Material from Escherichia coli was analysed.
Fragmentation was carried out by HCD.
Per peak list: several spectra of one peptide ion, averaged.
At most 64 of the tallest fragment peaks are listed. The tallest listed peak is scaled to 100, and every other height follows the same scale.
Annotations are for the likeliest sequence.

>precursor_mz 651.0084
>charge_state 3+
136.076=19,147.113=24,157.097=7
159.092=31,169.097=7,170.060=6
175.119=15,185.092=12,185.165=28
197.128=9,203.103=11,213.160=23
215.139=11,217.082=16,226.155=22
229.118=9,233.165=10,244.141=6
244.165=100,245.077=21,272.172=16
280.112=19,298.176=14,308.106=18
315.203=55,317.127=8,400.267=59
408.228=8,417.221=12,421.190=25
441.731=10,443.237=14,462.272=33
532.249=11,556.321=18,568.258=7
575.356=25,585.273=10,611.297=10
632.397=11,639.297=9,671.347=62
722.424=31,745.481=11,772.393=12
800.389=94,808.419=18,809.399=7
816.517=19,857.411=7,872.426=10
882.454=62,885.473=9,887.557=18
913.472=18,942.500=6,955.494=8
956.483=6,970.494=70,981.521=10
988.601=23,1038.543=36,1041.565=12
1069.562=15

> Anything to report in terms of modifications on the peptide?
Yes, carbamidomethylation on C11.

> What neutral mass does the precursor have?
Evaluating 3 × (m/z − 1.00728) gives 1950.003 Da.

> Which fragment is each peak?
y1 147.113
internal-GV 157.097
internal-AP 169.097
internal-DE-CO 217.082
y2-H2O 226.155
internal-LD 229.118
b2 244.141
y2 244.165
internal-DE 245.077
internal-C(cam)F-CO 280.112
y3-NH3 298.176
internal-C(cam)F 308.106
y3 315.203
internal-GVC(cam) 317.127
internal-FLF 408.228
internal-C(cam)FL 421.190
y7²⁺ 441.731
b4 443.237
y4 462.272
b5 556.321
internal-C(cam)FLF 568.258
y5 575.356
b6 671.347
y6 722.424
a7 772.393
b7 800.389
y7 882.454
a8 885.473
b8 913.472
a9 942.500
b9 970.494
y8 981.521
y9 1038.543
a10 1041.565
b10 1069.562

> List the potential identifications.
{"SRQALDELGVC(cam)FLFAPK": "near certain"}

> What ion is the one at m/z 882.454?
Ion: y7. m/z: 882.454. Corresponds to the last 7 residues (CFLFAPK), charge 1+.

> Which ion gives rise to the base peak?
Peak m/z 244.165 -> y2: the last 2 residues (PK), charge 1+.

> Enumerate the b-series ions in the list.
b2, b4, b5, b6, b7, b8, b9 and b10.